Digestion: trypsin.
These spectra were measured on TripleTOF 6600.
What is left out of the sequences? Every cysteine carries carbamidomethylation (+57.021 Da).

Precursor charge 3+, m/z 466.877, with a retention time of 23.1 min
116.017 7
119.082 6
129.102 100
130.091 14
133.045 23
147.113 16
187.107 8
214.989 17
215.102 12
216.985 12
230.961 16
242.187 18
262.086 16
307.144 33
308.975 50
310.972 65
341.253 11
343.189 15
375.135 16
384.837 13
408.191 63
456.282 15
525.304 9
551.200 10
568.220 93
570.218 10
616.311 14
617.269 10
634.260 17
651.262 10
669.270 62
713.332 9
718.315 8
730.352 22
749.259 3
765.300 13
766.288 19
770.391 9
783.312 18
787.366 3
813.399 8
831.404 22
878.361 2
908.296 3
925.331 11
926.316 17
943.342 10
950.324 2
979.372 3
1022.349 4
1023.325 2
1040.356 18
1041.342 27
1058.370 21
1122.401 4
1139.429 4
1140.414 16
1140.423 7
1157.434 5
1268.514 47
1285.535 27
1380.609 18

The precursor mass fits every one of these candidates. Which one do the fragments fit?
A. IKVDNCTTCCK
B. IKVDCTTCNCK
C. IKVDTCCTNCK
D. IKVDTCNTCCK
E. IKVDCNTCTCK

Which one? E, IKVDCNTCTCK.

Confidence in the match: 99%
Labelled peaks:
129.102: y1-H2O
133.045: C(cam) immonium
147.113: y1
187.107: internal-VD-CO
215.102: internal-VD
242.187: b2
262.086: internal-TC
307.144: y2
341.253: b3
375.135: internal-VDC
408.191: y3
456.282: b4
551.200: y4-NH3
568.220: y4
570.218: y9-H2O++
616.311: b5
634.260: y10-H2O++
651.262: y5-H2O
669.270: y5
713.332: b6-NH3
730.352: b6
765.300: y6-H2O
766.288: y6-NH3
783.312: y6
813.399: b7-H2O
831.404: b7
925.331: y7-H2O
926.316: y7-NH3
943.342: y7
1040.356: y8-H2O
1041.342: y8-NH3
1058.370: y8
1139.429: y9-H2O
1140.414: y9-NH3
1157.434: y9
1268.514: y10-NH3
1285.535: y10